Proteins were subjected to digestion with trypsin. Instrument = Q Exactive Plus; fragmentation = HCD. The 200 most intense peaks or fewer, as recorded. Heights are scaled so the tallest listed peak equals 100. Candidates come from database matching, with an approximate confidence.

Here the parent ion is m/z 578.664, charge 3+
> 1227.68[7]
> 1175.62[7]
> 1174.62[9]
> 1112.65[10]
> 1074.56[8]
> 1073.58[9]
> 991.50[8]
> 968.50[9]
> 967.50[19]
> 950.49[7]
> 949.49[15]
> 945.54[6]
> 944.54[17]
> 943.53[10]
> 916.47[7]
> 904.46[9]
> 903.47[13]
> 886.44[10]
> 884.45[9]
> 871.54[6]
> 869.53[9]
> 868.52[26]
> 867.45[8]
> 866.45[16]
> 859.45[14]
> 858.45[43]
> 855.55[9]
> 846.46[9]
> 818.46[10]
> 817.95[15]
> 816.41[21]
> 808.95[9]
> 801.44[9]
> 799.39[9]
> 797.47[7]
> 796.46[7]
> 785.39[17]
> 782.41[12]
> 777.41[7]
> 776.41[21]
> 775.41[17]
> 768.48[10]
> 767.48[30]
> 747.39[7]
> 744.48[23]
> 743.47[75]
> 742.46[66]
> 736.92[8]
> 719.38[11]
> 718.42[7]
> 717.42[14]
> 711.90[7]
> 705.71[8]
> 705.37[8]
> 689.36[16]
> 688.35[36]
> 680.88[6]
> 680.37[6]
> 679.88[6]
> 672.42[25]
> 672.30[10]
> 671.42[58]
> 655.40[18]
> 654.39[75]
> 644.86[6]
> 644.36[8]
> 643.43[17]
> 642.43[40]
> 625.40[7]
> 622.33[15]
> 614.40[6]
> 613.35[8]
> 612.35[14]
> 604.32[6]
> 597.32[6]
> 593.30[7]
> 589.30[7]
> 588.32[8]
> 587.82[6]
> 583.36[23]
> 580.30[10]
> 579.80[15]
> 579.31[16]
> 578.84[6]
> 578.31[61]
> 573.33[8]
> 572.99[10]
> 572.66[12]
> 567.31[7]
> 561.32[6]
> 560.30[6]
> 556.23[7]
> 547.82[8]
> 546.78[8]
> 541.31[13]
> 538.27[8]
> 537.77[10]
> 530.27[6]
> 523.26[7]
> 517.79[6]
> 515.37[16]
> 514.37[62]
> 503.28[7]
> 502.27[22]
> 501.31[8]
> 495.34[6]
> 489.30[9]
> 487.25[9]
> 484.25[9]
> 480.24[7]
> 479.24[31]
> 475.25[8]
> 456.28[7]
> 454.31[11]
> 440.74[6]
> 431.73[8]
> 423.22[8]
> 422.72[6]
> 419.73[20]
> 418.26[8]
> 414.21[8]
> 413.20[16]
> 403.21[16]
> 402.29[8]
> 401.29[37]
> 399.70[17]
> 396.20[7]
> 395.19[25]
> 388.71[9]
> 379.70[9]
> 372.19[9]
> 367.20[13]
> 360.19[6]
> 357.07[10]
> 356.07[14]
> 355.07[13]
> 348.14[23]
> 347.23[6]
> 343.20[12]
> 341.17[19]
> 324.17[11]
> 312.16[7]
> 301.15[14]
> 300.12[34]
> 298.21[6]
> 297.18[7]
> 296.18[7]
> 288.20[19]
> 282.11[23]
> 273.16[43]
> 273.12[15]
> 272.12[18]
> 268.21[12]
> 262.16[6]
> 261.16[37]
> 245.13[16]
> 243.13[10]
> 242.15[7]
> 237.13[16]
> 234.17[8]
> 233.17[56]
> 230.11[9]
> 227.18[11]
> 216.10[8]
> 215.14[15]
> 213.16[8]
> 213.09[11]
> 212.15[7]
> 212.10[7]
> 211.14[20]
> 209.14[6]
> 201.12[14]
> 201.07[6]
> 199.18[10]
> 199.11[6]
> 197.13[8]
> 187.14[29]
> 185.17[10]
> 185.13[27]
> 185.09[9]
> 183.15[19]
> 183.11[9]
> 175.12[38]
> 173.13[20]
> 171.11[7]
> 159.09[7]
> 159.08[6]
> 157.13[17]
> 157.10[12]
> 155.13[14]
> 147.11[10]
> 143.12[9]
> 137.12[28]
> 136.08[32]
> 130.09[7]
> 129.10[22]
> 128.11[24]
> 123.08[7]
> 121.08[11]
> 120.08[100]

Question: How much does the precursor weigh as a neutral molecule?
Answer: 1732.970 Da, obtained as 3 × (m/z − 1.00728).

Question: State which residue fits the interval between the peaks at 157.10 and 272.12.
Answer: The spacing comes out at 115.02. That corresponds to aspartate (D), residue mass 115.03.

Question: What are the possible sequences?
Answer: VGDVK[+8.0142]DPFTIAESVLK[+8.0142]
Conf.: firm, 99%
Other contenders: none close

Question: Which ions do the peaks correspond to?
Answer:
155.13 → y1
268.21 → y2
454.31 → y4
583.36 → y5
654.39 → y6
767.48 → y7
868.52 → y8
1112.65 → y10
1227.68 → y11
817.95 → y15^2+
157.10 → b2
272.12 → b3
622.33 → b6
719.38 → b7
360.19 → b7^2+
866.45 → b8
967.50 → b9
484.25 → b9^2+
137.12 → y1-H2O
547.82 → y10-H2O^2+
808.95 → y15-H2O^2+
604.32 → b6-H2O
949.49 → b9-H2O
475.25 → b9-H2O^2+
129.10 → a2
572.66 → precursor-H2O^3+
120.08 → imm(F)
121.08 → imm(F) iso1
572.99 → precursor-H2O^3+ iso1
573.33 → precursor-H2O^3+ iso2
655.40 → y6 iso1
768.48 → y7 iso1
818.46 → y15^2+ iso1
867.45 → b8 iso1
869.53 → y8 iso1
950.49 → b9-H2O iso1
968.50 → b9 iso1

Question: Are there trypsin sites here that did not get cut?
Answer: None present.